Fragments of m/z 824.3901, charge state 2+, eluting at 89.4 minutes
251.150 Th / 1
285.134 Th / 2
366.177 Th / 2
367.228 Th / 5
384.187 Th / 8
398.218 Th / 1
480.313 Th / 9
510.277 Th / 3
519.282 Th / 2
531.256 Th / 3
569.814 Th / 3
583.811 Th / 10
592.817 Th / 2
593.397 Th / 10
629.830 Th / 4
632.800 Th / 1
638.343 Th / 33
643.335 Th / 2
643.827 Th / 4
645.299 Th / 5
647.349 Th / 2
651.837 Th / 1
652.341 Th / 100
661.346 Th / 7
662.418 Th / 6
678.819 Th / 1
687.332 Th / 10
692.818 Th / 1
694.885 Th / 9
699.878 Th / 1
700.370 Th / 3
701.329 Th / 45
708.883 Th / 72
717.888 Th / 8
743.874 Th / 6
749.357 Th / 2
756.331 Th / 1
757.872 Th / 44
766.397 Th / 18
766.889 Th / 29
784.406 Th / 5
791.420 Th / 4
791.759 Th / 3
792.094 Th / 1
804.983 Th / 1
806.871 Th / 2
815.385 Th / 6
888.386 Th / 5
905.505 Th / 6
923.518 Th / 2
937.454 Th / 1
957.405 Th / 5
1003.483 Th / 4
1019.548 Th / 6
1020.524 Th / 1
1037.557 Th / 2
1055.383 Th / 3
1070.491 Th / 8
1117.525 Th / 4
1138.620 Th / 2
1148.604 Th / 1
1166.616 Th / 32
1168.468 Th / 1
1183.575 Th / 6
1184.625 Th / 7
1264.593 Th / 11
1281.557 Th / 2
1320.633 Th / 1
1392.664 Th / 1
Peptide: [TMT6plex]-HILS[Phospho]NENFHID
Reliability: 99%
Other candidates: n/a
Mods: a TMT 6/10/11-plex tag on the N-terminus and phosphorylation on S4
Calculated mass: 1646.7657 Da
Intensity explained: 70%
Bonds covered: 9 of 10
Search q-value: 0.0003
Taxon: Plasmodium falciparum
Observed mass: 1646.766 Da
Order not shown by the fragments: N5-E6
Peak labels: y3 at 384.187; y4 at 531.256; y5 at 645.299; y7 at 888.386; y8 at 1055.383; y9 at 1168.468; y10 at 1281.557; b1 at 367.228; b2 at 480.313; b3 at 593.397; b6 at 1003.483; b7 at 1117.525; b8 at 1264.593; b8 2+ at 632.800; b9 2+ at 701.329; b10 2+ at 757.872; y3-H2O at 366.177; y6-H2O at 756.331; y8-H3PO4 at 957.405; y9-H3PO4 at 1070.491; y10-H3PO4 at 1183.575; b4-H3PO4 at 662.418; b6-H3PO4 at 905.505; b7-H3PO4 at 1019.548; b7-H3PO4 2+ at 510.277; b8-H3PO4 at 1166.616; b8-H3PO4 2+ at 583.811; b9-H3PO4 2+ at 652.341; b9-NH3 2+ at 692.818; b10-H3PO4 2+ at 708.883; b10-NH3 2+ at 749.357; precursor-H2O 2+ at 815.385; int HI at 251.150; int FH at 285.134; int FHI at 398.218

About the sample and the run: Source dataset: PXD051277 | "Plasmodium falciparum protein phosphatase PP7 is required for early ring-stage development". Sampled organism(s): Plasmodium falciparum 3D7. Sample details: strain: 3D7 DiCre PP7-HA:loxP; material: schizonts (saponin-lysed parasite pellet); medium: RPMI 1640 with Albumax II in human erythrocytes; extract: SMOAC phosphopeptide enrichment, basic reversed-phase fractionation; tmt channels: vehicle (DMSO) vs rapamycin-induced PP7 disruption, 5 each; fraction: fraction 4. Enzyme: trypsin. Data were collected with CID fragmentation on Orbitrap Eclipse.